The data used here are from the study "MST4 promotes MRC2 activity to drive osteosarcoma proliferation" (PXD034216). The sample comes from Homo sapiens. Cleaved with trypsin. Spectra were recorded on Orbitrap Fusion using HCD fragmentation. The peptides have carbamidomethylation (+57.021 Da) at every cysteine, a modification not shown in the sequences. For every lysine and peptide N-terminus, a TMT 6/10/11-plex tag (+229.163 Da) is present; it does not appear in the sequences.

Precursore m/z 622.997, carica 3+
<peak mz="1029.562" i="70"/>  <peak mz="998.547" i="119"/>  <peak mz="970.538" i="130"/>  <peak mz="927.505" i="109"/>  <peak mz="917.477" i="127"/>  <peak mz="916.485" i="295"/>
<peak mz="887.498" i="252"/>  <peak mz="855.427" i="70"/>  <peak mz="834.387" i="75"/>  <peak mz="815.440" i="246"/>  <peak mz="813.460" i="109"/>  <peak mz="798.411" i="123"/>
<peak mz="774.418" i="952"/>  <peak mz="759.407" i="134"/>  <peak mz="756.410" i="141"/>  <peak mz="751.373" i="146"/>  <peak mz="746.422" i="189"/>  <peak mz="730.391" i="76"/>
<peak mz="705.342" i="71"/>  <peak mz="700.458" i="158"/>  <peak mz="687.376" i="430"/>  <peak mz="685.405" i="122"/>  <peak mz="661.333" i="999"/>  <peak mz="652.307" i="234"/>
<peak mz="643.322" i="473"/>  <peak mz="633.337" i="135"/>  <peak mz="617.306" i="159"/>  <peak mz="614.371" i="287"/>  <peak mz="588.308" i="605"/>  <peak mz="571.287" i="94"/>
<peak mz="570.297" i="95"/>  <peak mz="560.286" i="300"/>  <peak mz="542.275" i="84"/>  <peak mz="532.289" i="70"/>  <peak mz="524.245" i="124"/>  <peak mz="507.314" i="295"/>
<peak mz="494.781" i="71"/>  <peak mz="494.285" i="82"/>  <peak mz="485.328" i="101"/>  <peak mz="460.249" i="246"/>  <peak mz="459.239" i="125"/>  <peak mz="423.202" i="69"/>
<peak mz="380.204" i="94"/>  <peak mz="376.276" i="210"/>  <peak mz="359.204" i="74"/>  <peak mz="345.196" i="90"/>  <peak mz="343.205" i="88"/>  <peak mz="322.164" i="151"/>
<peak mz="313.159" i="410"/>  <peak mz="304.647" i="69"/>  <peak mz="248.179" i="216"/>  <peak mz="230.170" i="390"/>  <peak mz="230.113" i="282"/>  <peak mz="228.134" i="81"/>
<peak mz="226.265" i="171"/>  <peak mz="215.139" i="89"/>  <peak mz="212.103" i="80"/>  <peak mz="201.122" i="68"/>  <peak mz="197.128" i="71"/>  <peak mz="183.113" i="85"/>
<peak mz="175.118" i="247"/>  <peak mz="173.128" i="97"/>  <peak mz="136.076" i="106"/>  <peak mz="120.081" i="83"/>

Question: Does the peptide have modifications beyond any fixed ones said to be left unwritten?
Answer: Reportable modification: yes; oxidation on M13.

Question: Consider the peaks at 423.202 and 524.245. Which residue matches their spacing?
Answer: Spacing 101.043 -> threonine (T), residue mass 101.048.

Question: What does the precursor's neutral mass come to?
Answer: First m/z − 1.00728, then × 3: 1865.969 Da.

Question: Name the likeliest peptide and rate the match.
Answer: DNTTLLTQVQTTM(+15.99)R
Assignment confidence: secure, 99%
Next best: none

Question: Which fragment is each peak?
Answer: 175.118 [y1], 212.103 [y3++], 230.170 [cleaved tag], 345.196 [b1], 359.204 [y3-CH4SO], 423.202 [y3], 459.239 [b2], 460.249 [y4-CH4SO], 524.245 [y4], 532.289 [a3], 542.275 [b3-H2O], 560.286 [b3], 588.308 [y5-CH4SO], 633.337 [a4], 643.322 [b4-H2O], 652.307 [y5], 661.333 [b4], 687.376 [y6-CH4SO], 746.422 [a5], 751.373 [y6], 756.410 [b5-H2O], 774.418 [b5], 887.498 [b6], 916.485 [y8-CH4SO], 970.538 [b7-H2O], 1029.562 [y9-CH4SO]